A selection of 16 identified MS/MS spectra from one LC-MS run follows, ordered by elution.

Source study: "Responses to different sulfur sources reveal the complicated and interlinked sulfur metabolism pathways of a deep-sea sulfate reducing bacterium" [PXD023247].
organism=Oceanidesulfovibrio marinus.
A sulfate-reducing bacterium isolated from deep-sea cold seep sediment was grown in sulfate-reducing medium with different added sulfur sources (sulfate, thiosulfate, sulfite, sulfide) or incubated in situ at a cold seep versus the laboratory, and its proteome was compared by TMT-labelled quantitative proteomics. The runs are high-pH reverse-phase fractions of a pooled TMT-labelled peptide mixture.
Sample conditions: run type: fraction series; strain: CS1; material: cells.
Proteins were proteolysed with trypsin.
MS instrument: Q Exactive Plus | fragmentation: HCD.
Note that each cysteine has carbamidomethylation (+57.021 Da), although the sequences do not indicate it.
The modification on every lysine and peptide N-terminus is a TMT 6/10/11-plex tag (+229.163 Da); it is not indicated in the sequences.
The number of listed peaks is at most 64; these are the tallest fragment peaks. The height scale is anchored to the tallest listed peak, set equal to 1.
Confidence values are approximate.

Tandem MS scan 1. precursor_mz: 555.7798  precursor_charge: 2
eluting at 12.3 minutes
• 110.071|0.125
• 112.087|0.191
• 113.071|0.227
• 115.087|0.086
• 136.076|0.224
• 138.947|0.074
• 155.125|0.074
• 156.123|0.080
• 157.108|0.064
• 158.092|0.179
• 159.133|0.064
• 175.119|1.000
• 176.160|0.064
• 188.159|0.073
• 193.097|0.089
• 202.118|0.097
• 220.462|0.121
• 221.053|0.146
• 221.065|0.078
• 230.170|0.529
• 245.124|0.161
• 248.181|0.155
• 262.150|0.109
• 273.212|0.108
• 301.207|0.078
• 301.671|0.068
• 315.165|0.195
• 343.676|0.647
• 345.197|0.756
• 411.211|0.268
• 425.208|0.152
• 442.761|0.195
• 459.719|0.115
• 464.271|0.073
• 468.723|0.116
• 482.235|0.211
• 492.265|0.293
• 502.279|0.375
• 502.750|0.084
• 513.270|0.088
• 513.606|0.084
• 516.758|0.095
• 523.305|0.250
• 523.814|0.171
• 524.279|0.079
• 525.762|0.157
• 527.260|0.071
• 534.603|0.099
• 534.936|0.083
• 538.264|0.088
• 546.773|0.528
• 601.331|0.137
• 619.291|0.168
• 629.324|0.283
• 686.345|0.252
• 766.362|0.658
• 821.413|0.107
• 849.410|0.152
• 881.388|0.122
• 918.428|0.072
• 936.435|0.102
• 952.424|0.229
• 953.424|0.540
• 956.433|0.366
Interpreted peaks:
175.119 → y1
262.150 → y2
482.235 → y4
619.291 → y5
766.362 → y6
345.197 → b1
492.265 → b2
629.324 → b3
686.345 → b4
343.676 → b4++
849.410 → b5
936.435 → b6
468.723 → b6++
157.108 → y1-H2O
158.092 → y1-NH3
245.124 → y2-NH3
918.428 → b6-H2O
459.719 → b6-H2O++
464.271 → a2
601.331 → a3
821.413 → a5
546.773 → prec-H2O++
110.071 → imm(H)
112.087 → imm(R-NH3)
136.076 → imm(Y)
230.170 → intact tag
Putative peptide: DFHGYSR (firm)

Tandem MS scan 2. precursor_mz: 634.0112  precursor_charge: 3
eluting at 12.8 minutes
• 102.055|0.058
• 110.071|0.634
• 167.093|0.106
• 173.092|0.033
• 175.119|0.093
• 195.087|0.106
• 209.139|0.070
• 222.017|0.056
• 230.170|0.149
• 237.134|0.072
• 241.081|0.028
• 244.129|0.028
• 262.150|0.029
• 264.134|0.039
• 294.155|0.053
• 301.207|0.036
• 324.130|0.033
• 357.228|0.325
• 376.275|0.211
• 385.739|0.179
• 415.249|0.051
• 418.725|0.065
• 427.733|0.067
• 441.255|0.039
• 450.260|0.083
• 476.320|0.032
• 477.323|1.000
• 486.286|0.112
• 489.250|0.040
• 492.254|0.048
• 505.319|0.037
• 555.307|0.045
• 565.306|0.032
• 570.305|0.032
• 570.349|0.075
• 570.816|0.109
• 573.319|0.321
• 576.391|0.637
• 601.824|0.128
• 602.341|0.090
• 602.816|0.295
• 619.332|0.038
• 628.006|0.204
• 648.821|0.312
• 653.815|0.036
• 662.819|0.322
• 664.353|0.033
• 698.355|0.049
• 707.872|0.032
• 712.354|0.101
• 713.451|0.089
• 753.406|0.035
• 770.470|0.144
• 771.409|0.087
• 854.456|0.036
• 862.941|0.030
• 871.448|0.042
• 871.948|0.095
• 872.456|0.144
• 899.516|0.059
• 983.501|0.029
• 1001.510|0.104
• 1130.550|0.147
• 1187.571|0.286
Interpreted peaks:
376.275 → y1
477.323 → y2
576.391 → y3
713.451 → y4
357.228 → y4++
770.470 → y5
385.739 → y5++
899.516 → y6
450.260 → y6++
565.306 → y8++
664.353 → y10++
707.872 → y11++
415.249 → b2
486.286 → b3
573.319 → b4
1001.510 → b8
1130.550 → b9
1187.571 → b10
662.819 → b11++
712.354 → b12++
441.255 → y6-H2O++
555.307 → b4-H2O
753.406 → b6-H2O
854.456 → b7-H2O
983.501 → b8-H2O
653.815 → b11-H2O++
628.006 → prec-H2O+++
167.093 → internal-GH-CO
195.087 → internal-GH
209.139 → internal-HV-CO
237.134 → internal-HV
294.155 → internal-GHV
324.130 → internal-EGH
102.055 → imm(E)
110.071 → imm(H)
230.170 → intact tag
Putative peptide: GQASPTTEEGHVTK (firm)

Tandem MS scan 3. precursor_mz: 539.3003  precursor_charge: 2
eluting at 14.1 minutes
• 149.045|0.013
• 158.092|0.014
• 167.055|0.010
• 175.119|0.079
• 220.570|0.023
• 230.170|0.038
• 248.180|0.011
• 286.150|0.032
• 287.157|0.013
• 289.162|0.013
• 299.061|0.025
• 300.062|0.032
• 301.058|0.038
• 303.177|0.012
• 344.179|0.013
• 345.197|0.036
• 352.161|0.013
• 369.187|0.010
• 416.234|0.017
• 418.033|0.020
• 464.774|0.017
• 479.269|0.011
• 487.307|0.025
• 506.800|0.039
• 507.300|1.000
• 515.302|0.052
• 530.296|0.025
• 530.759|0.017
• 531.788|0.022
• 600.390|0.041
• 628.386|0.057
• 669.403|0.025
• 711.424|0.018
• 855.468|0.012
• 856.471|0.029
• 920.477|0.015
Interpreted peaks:
175.119 → y1
303.177 → y2
345.197 → b1
416.234 → b2
515.302 → b3
628.386 → b4
158.092 → y1-NH3
286.150 → y2-NH3
669.403 → y6-CH4SO
711.424 → b5-CH4SO
487.307 → a3
600.390 → a4
507.300 → prec-CH4SO++
530.296 → prec-H2O++
230.170 → intact tag
Putative peptide: DAVIM[Oxidation]QR (firm)

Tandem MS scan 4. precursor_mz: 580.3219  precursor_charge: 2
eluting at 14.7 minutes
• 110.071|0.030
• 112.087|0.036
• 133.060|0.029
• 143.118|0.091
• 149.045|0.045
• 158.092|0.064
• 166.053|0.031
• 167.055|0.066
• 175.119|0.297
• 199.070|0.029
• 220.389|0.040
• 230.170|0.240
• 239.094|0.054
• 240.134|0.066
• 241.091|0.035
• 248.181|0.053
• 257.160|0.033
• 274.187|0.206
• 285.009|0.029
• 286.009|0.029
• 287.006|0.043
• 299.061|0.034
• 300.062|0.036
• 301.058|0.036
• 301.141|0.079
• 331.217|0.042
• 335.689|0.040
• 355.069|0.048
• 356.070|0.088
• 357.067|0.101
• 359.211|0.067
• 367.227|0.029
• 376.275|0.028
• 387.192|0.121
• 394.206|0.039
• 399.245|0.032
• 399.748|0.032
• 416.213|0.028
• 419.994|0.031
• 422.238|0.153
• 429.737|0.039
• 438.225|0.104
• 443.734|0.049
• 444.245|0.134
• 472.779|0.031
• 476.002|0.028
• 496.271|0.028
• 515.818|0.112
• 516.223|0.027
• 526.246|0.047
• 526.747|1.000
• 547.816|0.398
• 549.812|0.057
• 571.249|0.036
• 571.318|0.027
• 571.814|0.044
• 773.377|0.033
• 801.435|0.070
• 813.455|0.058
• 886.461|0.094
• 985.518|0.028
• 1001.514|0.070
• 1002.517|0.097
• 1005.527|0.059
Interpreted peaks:
175.119 → y1
274.187 → y2
801.435 → y7
359.211 → b1
496.271 → b2
773.377 → b5
387.192 → b5++
886.461 → b6
443.734 → b6++
158.092 → y1-NH3
257.160 → y2-NH3
331.217 → a1
571.318 → prec-H2O++
571.814 → prec-NH3++
110.071 → imm(H)
112.087 → imm(R-NH3)
230.170 → intact tag
Putative peptide: EHGYGLVR (good)

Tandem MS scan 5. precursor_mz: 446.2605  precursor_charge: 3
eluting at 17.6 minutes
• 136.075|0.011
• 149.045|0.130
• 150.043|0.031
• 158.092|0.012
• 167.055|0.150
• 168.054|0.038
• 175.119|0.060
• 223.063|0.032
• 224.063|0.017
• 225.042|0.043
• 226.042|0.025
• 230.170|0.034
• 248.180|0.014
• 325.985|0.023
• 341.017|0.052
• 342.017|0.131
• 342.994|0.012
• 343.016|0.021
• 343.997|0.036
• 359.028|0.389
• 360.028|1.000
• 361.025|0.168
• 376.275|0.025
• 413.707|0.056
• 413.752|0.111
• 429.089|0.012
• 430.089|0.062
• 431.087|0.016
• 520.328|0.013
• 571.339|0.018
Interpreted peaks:
376.275 → y1
520.328 → y3
571.339 → b5
230.170 → intact tag
Putative peptide: GGVGAVM[Oxidation]GSK (good)

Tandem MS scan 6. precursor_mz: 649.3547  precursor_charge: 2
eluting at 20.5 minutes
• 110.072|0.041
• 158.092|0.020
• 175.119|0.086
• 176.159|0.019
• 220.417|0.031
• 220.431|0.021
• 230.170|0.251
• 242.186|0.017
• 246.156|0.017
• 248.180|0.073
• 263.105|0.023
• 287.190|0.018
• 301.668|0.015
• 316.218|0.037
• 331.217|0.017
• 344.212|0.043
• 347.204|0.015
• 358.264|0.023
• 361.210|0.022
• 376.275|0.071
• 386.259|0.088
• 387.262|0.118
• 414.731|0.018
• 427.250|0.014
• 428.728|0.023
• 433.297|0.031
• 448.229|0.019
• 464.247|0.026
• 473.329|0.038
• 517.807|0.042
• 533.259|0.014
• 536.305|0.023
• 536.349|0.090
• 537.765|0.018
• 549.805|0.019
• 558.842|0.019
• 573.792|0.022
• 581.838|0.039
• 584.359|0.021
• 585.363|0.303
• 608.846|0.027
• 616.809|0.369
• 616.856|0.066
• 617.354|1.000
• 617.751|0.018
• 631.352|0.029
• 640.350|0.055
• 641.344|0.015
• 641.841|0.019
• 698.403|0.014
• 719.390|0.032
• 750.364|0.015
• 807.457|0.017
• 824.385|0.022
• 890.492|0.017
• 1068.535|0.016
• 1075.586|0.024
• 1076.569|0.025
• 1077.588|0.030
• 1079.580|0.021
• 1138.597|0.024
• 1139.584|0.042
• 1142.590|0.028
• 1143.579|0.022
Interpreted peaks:
376.275 → y1
536.305 → y2
807.457 → y5
344.212 → b1
358.264 → y1-H2O
719.390 → y4-NH3
890.492 → y6-CH4SO
427.250 → b2-CH4SO
698.403 → b5-CH4SO
316.218 → a1
617.354 → prec-CH4SO++
640.350 → prec-H2O++
230.170 → intact tag
Putative peptide: NM[Oxidation]ASLCK (good)

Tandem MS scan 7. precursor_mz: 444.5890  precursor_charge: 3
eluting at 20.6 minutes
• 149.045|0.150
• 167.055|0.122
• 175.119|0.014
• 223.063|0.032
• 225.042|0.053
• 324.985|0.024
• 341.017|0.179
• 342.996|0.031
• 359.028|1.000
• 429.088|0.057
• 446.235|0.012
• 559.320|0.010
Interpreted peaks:
175.119 → y1
446.235 → y4
559.320 → y5
Putative peptide: ISSQQIEAAR (good)

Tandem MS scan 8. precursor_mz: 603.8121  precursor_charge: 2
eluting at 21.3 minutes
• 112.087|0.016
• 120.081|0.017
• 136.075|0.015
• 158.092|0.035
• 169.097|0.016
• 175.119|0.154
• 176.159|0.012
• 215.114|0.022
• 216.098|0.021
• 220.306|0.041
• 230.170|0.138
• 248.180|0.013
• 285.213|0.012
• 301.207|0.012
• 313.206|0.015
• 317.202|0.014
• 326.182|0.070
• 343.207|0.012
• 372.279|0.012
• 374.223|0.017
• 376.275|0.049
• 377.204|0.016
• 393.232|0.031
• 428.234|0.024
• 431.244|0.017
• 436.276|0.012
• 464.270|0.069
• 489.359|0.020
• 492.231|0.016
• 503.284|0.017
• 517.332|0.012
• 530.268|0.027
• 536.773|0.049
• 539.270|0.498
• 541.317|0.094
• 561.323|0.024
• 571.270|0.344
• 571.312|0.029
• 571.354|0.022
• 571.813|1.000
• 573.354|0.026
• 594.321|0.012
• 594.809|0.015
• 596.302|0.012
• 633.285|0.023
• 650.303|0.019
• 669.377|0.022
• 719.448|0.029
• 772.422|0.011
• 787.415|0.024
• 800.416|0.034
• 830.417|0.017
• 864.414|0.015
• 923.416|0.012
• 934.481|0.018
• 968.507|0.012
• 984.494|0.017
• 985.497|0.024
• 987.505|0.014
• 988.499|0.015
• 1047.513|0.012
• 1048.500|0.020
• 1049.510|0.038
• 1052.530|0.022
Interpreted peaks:
175.119 → y1
343.207 → y3
830.417 → y8
377.204 → b1
864.414 → b6
158.092 → y1-NH3
326.182 → y3-NH3
541.317 → b3-CH4SO
669.377 → b5-CH4SO
800.416 → b6-CH4SO
968.507 → b8-CH4SO
571.813 → prec-CH4SO++
594.809 → prec-H2O++
112.087 → imm(R-NH3)
230.170 → intact tag
Putative peptide: M[Oxidation]LDAGMPAR (good)

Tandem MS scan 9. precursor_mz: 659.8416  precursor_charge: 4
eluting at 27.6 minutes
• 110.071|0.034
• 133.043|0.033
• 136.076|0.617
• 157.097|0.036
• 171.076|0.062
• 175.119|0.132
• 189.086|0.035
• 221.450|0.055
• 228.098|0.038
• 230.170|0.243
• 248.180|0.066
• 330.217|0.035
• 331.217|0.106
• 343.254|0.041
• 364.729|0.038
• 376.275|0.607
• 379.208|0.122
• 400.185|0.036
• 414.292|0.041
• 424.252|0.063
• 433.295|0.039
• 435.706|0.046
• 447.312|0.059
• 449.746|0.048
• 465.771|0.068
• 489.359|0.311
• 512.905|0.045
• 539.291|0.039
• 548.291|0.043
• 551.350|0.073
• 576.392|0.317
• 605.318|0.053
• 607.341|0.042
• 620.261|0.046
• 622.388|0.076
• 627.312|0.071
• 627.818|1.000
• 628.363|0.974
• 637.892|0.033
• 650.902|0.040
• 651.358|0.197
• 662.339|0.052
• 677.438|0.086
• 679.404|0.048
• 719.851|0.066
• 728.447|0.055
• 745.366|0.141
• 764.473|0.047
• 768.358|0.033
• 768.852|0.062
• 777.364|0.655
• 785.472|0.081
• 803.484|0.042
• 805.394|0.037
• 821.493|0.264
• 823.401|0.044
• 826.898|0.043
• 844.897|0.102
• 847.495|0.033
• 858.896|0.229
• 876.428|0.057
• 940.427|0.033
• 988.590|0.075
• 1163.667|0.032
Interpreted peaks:
376.275 → y1
489.359 → y2
576.392 → y3
677.438 → y4
764.473 → y5
821.493 → y6
844.897 → y13++
343.254 → b1
414.292 → b2
551.350 → b3
622.388 → b4
679.404 → b5
847.495 → b7
424.252 → b7++
548.291 → b9++
605.318 → b10++
662.339 → b11++
719.851 → b12++
777.364 → b13++
858.896 → b14++
330.217 → y4-H2O++
803.484 → y6-H2O
465.771 → b8-H2O++
539.291 → b9-H2O++
768.358 → b13-H2O++
768.852 → b13-NH3++
157.097 → internal-VG
171.076 → internal-ST-H2O
189.086 → internal-ST
110.071 → imm(H)
136.076 → imm(Y)
230.170 → intact tag
Putative peptide: IAHAGPATM[Oxidation]NNDDYVGSTSLK (firm)

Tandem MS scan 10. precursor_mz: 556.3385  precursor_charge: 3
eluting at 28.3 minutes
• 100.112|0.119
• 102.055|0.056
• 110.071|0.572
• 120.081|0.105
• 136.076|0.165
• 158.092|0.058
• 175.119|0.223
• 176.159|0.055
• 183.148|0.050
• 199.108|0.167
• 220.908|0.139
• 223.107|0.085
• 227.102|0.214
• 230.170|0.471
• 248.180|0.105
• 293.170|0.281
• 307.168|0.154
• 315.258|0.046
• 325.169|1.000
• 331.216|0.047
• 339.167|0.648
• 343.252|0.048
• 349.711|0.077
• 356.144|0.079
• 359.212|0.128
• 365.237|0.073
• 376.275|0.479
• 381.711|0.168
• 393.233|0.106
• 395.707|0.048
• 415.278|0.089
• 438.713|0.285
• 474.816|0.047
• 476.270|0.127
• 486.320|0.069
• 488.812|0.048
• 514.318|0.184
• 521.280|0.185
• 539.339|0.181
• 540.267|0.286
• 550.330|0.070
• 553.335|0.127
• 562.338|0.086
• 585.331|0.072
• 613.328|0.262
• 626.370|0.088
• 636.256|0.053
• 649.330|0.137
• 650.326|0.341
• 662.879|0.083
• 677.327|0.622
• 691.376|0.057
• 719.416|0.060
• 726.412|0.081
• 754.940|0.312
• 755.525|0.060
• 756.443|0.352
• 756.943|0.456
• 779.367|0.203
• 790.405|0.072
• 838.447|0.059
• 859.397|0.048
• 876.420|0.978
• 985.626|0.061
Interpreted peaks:
376.275 → y1
562.338 → y3
691.376 → y4
838.447 → y5
662.879 → y7++
343.252 → b1
415.278 → b3++
488.812 → b4++
553.335 → b5++
315.258 → a1
550.330 → prec-H2O+++
102.055 → imm(E)
120.081 → imm(F)
230.170 → intact tag
Putative peptide: IKEFEGEK (good)
Further peaks fit a co-eluting peptide: YM[Oxidation]HLPEEAQFR (3+), giving y1 175.119, y4 521.280, b2 540.267, y5 650.326, b3 677.327, y6 779.367, b4 790.405, y7 876.420

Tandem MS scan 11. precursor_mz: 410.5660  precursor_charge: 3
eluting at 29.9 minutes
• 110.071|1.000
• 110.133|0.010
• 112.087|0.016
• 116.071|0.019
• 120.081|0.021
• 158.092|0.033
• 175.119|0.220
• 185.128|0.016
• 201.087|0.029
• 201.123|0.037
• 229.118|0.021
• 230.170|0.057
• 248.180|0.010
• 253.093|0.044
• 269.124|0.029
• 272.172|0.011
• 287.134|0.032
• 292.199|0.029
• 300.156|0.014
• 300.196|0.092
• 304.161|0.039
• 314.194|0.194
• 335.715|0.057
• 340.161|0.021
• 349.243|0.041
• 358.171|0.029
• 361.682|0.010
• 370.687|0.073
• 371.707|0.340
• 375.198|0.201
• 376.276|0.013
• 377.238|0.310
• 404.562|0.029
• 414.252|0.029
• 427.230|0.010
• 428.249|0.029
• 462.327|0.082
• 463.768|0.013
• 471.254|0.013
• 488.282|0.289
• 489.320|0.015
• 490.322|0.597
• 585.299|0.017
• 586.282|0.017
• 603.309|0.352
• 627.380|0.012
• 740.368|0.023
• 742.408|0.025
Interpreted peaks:
175.119 → y1
304.161 → y2
375.198 → y3
488.282 → y4
603.309 → y5
740.368 → y6
370.687 → y6++
427.230 → y7++
377.238 → b1
490.322 → b2
627.380 → b3
314.194 → b3++
742.408 → b4
371.707 → b4++
428.249 → b5++
463.768 → b6++
158.092 → y1-NH3
287.134 → y2-NH3
358.171 → y3-NH3
471.254 → y4-NH3
585.299 → y5-H2O
586.282 → y5-NH3
361.682 → y6-H2O++
349.243 → a1
462.327 → a2
404.562 → prec-H2O+++
185.128 → internal-LA
201.087 → internal-AE
201.123 → internal-DL-CO
229.118 → internal-DL
253.093 → internal-HD
300.156 → internal-DLA
110.071 → imm(H)
112.087 → imm(R-NH3)
120.081 → imm(F)
230.170 → intact tag
Putative peptide: FLHDLAER (firm)

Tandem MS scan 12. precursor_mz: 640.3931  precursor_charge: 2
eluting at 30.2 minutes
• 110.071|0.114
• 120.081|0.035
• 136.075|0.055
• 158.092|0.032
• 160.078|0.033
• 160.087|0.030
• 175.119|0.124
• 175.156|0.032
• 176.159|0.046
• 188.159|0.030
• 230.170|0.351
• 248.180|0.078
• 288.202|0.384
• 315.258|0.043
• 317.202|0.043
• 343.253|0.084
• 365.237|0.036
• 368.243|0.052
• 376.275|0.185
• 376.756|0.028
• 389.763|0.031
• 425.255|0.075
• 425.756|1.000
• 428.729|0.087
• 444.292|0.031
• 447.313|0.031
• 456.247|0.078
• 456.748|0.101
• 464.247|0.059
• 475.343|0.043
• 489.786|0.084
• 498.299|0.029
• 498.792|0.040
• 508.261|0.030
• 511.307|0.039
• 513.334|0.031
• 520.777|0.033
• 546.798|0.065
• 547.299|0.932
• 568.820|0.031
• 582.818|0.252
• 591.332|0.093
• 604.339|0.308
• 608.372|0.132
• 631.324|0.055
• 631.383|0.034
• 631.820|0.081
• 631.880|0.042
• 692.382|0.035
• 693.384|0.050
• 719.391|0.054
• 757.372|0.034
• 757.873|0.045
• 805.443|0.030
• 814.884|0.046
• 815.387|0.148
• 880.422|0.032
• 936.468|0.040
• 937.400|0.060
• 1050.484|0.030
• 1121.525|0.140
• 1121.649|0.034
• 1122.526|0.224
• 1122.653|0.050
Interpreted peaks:
376.275 → y1
475.343 → y2
317.202 → b1
805.443 → b6
631.383 → prec-H2O++
631.880 → prec-NH3++
120.081 → imm(F)
230.170 → intact tag
Putative peptide: SNFGAVVK (good)

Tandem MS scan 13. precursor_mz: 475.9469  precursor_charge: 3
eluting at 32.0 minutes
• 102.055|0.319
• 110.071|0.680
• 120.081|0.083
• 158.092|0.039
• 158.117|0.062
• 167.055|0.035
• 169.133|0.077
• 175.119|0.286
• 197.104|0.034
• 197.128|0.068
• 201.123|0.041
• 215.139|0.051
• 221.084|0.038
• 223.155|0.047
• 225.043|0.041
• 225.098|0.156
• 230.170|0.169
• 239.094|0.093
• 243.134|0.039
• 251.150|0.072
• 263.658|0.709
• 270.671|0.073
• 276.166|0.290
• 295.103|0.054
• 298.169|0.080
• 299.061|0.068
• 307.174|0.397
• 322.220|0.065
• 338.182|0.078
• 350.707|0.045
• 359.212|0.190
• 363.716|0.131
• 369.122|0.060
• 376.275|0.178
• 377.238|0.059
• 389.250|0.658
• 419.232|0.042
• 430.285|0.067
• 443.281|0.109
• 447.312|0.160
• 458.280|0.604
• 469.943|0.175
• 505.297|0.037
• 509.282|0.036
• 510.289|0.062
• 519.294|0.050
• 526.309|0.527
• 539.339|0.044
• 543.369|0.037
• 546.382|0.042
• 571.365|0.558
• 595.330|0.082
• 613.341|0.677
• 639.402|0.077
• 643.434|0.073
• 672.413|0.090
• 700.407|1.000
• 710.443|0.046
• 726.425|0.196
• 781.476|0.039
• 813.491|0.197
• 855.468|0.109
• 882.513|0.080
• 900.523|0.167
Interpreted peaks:
175.119 → y1
276.166 → y2
389.250 → y3
526.309 → y4
263.658 → y4++
613.341 → y5
307.174 → y5++
726.425 → y6
363.716 → y6++
855.468 → y7
359.212 → b1
458.280 → b2
571.365 → b3
700.407 → b4
813.491 → b5
900.523 → b6
519.294 → b7++
158.092 → y1-NH3
509.282 → y4-NH3
595.330 → y5-H2O
298.169 → y5-H2O++
419.232 → y7-H2O++
882.513 → b6-H2O
510.289 → b7-H2O++
430.285 → a2
543.369 → a3
672.413 → a4
469.943 → prec-H2O+++
197.104 → internal-SH-CO
197.128 → internal-IT-H2O
201.123 → internal-LS
215.139 → internal-IT
223.155 → internal-HI-CO
225.098 → internal-SH
243.134 → internal-LE
251.150 → internal-HI
338.182 → internal-LSH
102.055 → imm(E)
110.071 → imm(H)
230.170 → intact tag
Putative peptide: EVLELSHITR (firm)
Further peaks fit a co-eluting peptide: GGVPVAAPVAK (3+), giving y1 376.275, b3 443.281, y2 447.312, y3 546.382, b5 639.402, y4 643.434, b6 710.443, b7 781.476

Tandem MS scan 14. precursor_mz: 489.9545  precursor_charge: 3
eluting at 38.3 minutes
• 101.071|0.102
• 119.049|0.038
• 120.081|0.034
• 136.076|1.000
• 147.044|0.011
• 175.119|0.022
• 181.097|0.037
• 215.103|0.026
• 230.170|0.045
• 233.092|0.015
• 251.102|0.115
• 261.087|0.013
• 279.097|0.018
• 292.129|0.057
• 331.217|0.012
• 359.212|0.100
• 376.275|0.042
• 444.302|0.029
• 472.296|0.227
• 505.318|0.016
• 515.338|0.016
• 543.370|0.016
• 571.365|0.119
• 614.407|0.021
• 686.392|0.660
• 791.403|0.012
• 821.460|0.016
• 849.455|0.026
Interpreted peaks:
376.275 → y1
505.318 → y2
515.338 → b3
614.407 → b4
120.081 → imm(F)
230.170 → intact tag
Putative peptide: ALTVSDFEK (good)

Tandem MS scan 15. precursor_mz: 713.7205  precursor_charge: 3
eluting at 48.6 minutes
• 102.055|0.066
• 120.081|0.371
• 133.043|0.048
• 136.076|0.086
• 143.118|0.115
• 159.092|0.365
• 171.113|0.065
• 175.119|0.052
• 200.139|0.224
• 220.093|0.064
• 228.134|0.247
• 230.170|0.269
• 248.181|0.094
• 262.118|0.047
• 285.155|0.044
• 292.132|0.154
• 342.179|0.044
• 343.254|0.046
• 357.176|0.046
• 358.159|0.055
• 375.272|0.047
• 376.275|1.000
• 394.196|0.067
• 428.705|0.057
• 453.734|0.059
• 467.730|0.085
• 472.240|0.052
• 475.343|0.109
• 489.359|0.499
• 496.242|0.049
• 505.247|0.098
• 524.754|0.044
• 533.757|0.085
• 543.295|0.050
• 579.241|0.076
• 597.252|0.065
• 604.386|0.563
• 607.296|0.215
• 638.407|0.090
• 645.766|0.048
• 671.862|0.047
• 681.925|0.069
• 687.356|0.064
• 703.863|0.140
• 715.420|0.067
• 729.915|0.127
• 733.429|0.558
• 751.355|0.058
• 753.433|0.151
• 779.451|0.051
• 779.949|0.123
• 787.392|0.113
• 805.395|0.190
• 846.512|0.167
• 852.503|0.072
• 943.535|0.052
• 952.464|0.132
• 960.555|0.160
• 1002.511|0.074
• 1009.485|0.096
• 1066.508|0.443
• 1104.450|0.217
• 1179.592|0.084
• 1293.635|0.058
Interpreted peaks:
376.275 → y1
489.359 → y2
604.386 → y3
733.429 → y4
846.512 → y5
960.555 → y6
607.296 → b3
805.395 → b5
952.464 → b6
1009.485 → b7
1066.508 → b8
1179.592 → b9
1293.635 → b10
715.420 → y4-H2O
943.535 → y6-NH3
543.295 → b3-CH4SO
787.392 → b5-H2O
1002.511 → b8-CH4SO
143.118 → internal-GI-CO
171.113 → internal-GI
200.139 → internal-IN-CO
228.134 → internal-IN
262.118 → internal-FGG
285.155 → internal-GIN
342.179 → internal-GGIN
357.176 → internal-NLE
358.159 → internal-LED
102.055 → imm(E)
120.081 → imm(F)
230.170 → intact tag
Putative peptide: TM[Oxidation]EPTFGGINLEDIK (firm)

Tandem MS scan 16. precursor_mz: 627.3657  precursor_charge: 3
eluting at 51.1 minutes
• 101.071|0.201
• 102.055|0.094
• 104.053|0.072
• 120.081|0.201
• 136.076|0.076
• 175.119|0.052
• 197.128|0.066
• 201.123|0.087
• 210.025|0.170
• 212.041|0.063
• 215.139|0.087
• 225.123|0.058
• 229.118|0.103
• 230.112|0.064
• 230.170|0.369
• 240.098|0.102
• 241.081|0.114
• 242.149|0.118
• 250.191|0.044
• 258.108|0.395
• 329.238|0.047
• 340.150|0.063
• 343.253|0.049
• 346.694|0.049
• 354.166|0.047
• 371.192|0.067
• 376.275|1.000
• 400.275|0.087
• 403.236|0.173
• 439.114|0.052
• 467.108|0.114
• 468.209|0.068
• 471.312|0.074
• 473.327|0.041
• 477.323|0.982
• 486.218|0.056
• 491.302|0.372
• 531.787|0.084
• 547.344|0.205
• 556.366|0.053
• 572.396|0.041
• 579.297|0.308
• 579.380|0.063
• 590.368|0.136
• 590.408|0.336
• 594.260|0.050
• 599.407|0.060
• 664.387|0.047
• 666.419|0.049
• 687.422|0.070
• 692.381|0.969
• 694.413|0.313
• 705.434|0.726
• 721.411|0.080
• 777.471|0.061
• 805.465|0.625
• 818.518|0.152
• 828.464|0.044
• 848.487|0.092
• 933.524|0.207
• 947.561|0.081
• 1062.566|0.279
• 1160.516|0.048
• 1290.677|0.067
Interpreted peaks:
376.275 → y1
477.323 → y2
590.408 → y3
705.434 → y4
818.518 → y5
947.561 → y6
579.297 → b3
692.381 → b4
805.465 → b5
933.524 → b6
1062.566 → b7
1290.677 → b9
572.396 → y3-H2O
687.422 → y4-H2O
664.387 → a4
777.471 → a5
197.128 → internal-LT-H2O
201.123 → internal-ID-CO
215.139 → internal-LT
229.118 → internal-ID
230.112 → internal-QE-CO
240.098 → internal-QE-H2O
242.149 → internal-IQ
258.108 → internal-QE
371.192 → internal-IQE
486.218 → internal-QEID
101.071 → imm(Q)
102.055 → imm(E)
136.076 → imm(Y)
230.170 → intact tag
Putative peptide: YGELIQEIDLTK (firm)